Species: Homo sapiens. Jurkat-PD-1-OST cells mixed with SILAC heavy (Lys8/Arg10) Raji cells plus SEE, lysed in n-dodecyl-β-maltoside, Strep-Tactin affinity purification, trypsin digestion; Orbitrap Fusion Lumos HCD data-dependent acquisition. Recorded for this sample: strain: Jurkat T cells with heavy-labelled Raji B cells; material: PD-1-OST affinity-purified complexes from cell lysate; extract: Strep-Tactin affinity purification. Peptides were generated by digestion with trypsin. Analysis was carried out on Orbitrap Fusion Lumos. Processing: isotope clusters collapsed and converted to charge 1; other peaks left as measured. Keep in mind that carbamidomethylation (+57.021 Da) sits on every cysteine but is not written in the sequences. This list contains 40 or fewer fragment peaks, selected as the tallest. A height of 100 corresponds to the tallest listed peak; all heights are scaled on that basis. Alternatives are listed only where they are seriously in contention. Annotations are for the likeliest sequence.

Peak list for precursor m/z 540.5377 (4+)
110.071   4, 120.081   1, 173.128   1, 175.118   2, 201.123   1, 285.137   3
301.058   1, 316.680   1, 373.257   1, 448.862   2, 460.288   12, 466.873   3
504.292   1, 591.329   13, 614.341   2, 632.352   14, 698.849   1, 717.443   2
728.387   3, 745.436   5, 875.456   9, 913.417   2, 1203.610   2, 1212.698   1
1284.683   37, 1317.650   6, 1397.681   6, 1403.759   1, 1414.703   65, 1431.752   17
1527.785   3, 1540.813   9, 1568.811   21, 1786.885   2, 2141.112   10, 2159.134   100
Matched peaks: {"y1": 175.118, "y3": 373.257, "y4": 460.288, "y5": 591.329, "y6": 728.387, "y7": 875.456, "y10": 1203.610, "y11": 1317.650, "y12": 1414.703, "y13": 1527.785, "b4": 504.292, "b5": 632.352, "b5(2+)": 316.680, "b6": 745.436, "b11": 1284.683, "b12": 1431.752, "b13": 1568.811, "b15": 1786.885, "y12-17": 1397.681, "y12-18(2+)": 698.849, "b5-18": 614.341, "a6": 717.443, "a12": 1403.759, "a13": 1540.813, "precursor": 2159.134, "int VT-28": 173.128, "int VT": 201.123, "int FH": 285.137, "imm(H)": 110.071, "imm(F)": 120.081}
Matches: {"FRVTQLPNGRDFHMSVVR": "99%"}
Modified residues: none
Precursor mass error: -0.1 ppm
From protein: Programmed cell death protein 1 (PDCD1, Q15116)
Protein positions: 95-112
Taxon: Homo sapiens
Observed mass: 2158.122 Da